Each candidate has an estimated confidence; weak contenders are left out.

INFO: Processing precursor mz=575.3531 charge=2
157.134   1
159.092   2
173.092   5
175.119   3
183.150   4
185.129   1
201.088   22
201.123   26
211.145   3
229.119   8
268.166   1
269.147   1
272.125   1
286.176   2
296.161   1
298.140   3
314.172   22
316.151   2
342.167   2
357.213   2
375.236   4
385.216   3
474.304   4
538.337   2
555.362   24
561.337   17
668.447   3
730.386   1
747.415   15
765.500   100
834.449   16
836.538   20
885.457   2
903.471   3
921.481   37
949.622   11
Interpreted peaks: [(175.119, "y1"), (555.362, "y5"), (668.447, "y6"), (765.500, "y7"), (836.538, "y8"), (949.622, "y9"), (201.088, "b2"), (314.172, "b3"), (538.337, "y5-NH3"), (296.161, "b3-H2O"), (173.092, "a2"), (286.176, "a3"), (157.134, "int(LA-CO)"), (183.150, "int(PL-CO)"), (185.129, "int(LA)"), (211.145, "int(PL)"), (268.166, "int(PVA)")]
Possible sequences:
1. AELAPLPVALR, probability 0.99
Elemental formula: C53H92N14O14
Mass error: -0.1 ppm
Organism: Trichoplusia ni
Measured neutral mass: 1148.692 Da

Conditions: The study covers Spodoptera frugiperda and Trichoplusia ni. Sample conditions: strain: High Five; material: cells; extract: tryptic peptides, high pH reversed-phase prefractionated; method: MaxQuant Andromeda peak list, HCD FTMS. The digestion used trypsin. Charge deconvolution was applied to those fragments whose charge was readable.